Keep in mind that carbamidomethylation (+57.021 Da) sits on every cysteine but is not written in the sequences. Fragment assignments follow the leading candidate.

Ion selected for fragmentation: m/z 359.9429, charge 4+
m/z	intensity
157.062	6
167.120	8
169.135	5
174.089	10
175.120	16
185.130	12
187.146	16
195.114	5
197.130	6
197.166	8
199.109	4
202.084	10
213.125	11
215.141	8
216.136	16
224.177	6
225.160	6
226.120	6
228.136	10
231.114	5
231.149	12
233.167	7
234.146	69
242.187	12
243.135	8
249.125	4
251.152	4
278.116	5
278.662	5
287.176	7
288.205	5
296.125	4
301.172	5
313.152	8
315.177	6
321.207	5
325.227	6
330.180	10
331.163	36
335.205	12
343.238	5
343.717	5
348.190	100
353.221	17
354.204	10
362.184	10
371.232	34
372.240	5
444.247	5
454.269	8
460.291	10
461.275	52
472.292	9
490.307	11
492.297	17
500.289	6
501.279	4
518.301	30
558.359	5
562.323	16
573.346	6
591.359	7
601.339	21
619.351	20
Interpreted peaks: 175.12: y(1); 288.21: y(2); 315.18: y(5)++; 492.30: b(4); 362.18: b(3)-NH3
Rank 1: QLHLDSNHGFIR
P(correct): 0.90
PTMs: none | Formula: C63H97N21O18 | Monoisotopic mass: 1435.7320 Da | Share of listed intensity explained: 7% | Bonds covered: 4 of 11 | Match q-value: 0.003 | Protein's organism: Bombyx mori | Order not shown by the fragments: Q1-L4, D5-N7, H8-F10
Probable second peptide in the scan: KLEFTINSK/3 at m/z 360.54, with 234.15: y(2); 242.19: b(2); 348.19: y(3); 371.23: b(3); 461.28: y(4); 518.30: b(4); 562.32: y(5)

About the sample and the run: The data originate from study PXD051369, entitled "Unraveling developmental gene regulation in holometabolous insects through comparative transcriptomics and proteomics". Sample organism: Bombyx mori. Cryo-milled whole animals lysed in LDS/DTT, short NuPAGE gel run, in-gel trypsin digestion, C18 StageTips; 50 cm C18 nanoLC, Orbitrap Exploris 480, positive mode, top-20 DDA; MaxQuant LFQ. The sample: material: whole animal; time: egg, freshly laid (white); stage: egg. Enzyme: trypsin. Fragmentation: HCD; instrument: Orbitrap Exploris 480.